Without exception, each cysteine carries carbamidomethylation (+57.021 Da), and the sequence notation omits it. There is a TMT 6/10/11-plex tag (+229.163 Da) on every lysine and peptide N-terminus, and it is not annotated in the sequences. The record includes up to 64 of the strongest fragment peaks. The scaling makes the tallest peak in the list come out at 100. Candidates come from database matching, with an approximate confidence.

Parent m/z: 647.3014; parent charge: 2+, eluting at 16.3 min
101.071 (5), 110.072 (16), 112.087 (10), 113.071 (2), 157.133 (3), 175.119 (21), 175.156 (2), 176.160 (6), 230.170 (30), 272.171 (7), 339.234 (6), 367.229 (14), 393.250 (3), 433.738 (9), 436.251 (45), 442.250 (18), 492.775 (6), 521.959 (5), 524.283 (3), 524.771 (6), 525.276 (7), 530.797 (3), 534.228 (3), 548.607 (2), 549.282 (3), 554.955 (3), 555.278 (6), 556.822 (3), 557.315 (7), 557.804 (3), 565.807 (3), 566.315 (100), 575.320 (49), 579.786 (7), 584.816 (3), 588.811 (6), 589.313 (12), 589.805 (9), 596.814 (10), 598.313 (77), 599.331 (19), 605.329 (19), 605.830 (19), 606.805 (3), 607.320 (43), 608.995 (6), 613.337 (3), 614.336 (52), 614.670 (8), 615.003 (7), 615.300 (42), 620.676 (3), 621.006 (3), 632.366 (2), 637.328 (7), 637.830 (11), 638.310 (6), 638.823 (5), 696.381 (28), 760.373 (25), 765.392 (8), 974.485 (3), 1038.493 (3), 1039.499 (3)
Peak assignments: 101.071 imm Q, 110.072 imm H, 112.087 imm R-NH3, 175.119 y1, 230.170 whole tag, 339.234 a1, 367.229 b1, 436.251 b2-H3PO4, 534.228 b2, 598.313 precursor-H3PO4(2+), 615.300 precursor-CH4SO(2+), 632.366 b4-H3PO4, 638.310 precursor-H2O(2+), 696.381 y6-CH4SO, 760.373 y6
Peptide: HS(ph)PVQM(ox)NR, probability 98%
Calculated mass: 1292.5900 Da | Intensity explained: 39% | Bonds covered: 3 of 7 | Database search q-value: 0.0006 | Species: Mus musculus | Measured neutral mass: 1292.588 Da

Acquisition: In terms of species, the sample is from Mus musculus. Experimental condition: material: liver; extract: phosphopeptides (IMAC enrichment). Protease: trypsin. MS instrument: Q Exactive Plus | fragmentation: HCD.